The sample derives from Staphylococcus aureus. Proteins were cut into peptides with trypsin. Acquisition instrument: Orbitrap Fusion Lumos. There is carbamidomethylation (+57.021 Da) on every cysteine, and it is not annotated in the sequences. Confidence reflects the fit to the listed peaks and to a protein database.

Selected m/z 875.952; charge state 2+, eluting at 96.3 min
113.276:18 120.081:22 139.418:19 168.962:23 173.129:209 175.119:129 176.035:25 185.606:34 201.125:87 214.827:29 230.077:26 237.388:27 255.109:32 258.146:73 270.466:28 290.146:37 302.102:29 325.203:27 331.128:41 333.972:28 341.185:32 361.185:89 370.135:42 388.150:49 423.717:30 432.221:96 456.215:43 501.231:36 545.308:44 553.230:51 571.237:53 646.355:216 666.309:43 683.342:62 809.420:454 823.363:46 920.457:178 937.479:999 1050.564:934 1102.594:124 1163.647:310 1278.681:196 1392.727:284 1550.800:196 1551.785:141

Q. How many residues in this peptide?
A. 16 residues.

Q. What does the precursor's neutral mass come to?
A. 1749.889 Da, which is the difference m/z − 1.00728 multiplied by 2.

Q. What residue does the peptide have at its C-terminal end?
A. R (arginine).

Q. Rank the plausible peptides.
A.
* SIGTNDLIQYTLAADR: almost certain, 99%

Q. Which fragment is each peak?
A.
  173.129 a_2
  175.119 y_1
  201.125 b_2
  230.077 ND internal
  258.146 b_3
  290.146 y_2
  331.128 TND internal
  341.185 b_4-H2O
  361.185 y_3
  388.150 GTND internal
  432.221 y_4
  456.215 b_5-NH3
  545.308 y_5
  571.237 b_6-NH3
  646.355 y_6
  683.342 b_7-H2O
  809.420 y_7
  920.457 y_8-NH3
  937.479 y_8
  1050.564 y_9
  1163.647 y_10
  1278.681 y_11
  1392.727 y_12
  1550.800 y_14

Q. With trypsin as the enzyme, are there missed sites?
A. Missed sites: 0.